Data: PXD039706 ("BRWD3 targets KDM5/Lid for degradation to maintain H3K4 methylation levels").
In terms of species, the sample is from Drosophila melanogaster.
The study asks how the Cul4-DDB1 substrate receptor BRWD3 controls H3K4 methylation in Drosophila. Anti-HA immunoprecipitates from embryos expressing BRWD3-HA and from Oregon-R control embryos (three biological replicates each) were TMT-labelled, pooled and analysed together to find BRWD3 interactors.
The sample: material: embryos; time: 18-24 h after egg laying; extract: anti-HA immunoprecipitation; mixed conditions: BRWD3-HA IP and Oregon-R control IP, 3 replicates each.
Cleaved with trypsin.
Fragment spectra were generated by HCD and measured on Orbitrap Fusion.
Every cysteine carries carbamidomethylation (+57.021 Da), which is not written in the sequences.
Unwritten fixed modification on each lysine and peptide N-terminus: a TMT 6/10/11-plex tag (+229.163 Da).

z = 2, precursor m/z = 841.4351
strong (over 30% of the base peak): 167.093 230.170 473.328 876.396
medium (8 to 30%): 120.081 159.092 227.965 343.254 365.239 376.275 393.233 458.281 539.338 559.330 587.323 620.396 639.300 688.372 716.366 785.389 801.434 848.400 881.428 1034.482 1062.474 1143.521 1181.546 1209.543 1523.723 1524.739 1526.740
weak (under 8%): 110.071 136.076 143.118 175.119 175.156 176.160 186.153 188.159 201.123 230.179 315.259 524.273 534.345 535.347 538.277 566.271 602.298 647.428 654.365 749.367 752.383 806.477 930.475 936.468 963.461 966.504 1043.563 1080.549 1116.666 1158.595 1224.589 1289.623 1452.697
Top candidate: YMDIEFDYK, 0.99
Modifications: only the fixed ones
Chemical formula: C73[13C]8H118N12[15N]2O22S
Monoisotopic mass: 1680.8475 Da
Error: +4.8 ppm
Share of listed intensity explained: 34%
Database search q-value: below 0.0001
Protein: Unconventional myosin ID (Myo31DF, Q23978)
Species: Drosophila melanogaster
Residues the ladder does not order: none
Matched peaks:
230.170,whole tag
376.275,y1
639.300,b3
539.338,y2
120.081,imm F
1143.521,b7
393.233,b1
881.428,b5
365.239,a1
801.434,y4
136.076,imm Y
930.475,y5
1043.563,y6
654.365,y3
524.273,b2
752.383,b4
1289.623,y8
1158.595,y7